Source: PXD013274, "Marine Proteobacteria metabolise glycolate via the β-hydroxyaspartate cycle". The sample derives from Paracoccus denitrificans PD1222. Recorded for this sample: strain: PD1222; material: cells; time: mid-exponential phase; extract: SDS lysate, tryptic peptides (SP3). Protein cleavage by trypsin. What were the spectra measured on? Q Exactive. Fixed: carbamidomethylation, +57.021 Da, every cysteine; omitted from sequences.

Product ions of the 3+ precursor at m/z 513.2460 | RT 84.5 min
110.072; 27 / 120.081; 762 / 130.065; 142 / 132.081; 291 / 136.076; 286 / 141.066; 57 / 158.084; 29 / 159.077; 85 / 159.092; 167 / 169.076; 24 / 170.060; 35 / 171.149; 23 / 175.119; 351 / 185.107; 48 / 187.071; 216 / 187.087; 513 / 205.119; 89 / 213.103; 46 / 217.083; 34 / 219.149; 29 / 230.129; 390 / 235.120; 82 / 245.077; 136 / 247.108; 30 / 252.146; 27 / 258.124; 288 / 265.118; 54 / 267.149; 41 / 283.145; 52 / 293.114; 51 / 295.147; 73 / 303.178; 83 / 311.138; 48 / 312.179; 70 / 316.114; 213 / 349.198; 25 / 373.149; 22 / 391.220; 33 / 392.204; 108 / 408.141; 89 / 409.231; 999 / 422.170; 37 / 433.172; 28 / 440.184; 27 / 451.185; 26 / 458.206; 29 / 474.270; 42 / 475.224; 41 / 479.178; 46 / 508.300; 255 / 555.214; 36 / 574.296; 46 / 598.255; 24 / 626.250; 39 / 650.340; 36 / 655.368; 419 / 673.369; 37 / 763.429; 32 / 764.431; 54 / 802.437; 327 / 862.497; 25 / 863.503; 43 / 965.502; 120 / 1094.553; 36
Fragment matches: 175.12 y1 | 312.18 y2 | 409.23 y3 | 205.12 y3 2+ | 508.30 y4 | 655.37 y5 | 802.44 y6 | 965.50 y7 | 1094.55 y8 | 258.12 b2 | 391.22 y3-H2O | 392.20 y3-NH3 | 230.13 a2 | 159.08 int AD-CO | 187.07 int AD | 217.08 int DE-CO | 235.12 int PH | 245.08 int DE | 265.12 int EY-CO | 267.15 int FF-CO | 283.15 int YF-CO | 293.11 int EY | 295.15 int FF | 311.14 int YF | 316.11 int ADE | 373.15 int WAD | 408.14 int DEY | 422.17 int EYF-H2O | 440.18 int EYF | 458.21 int YFF | 479.18 int ADEY | 110.07 Imm-H | 120.08 Imm-F | 136.08 Imm-Y | 159.09 Imm-W
Hits:
  AWADEYFFVPHR (prob. 98%)
Elemental formula: C75H96N18O18
Intensity explained: 76%
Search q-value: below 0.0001
From protein: coproporphyrinogen oxidase (Pden_1752, A1B2V5)
Observed mass: 1536.716 Da
Another precursor seems to contribute: RFGFAALVVVGDQR (3+), giving 303.18 y2 | 475.22 y4 | 574.30 y5 | 650.34 b6 | 763.43 b7 | 862.50 b8